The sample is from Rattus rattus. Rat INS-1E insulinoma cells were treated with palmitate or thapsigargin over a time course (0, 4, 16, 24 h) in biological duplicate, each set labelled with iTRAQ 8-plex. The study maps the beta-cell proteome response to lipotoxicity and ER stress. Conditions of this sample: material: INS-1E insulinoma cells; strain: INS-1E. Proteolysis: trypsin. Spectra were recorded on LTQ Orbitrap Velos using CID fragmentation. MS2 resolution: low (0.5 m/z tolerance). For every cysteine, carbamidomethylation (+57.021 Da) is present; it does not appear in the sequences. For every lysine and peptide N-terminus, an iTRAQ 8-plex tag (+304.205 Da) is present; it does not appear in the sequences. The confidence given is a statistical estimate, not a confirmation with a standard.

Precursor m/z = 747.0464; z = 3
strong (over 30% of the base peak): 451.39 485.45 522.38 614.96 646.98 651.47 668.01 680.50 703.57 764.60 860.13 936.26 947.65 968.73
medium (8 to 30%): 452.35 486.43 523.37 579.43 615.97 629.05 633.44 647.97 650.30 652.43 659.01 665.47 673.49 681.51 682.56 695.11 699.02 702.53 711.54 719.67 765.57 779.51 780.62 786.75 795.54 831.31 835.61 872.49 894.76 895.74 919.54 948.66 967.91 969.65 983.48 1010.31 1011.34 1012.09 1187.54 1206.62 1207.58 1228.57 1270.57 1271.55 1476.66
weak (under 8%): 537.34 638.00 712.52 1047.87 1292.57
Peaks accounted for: -
Call: unassigned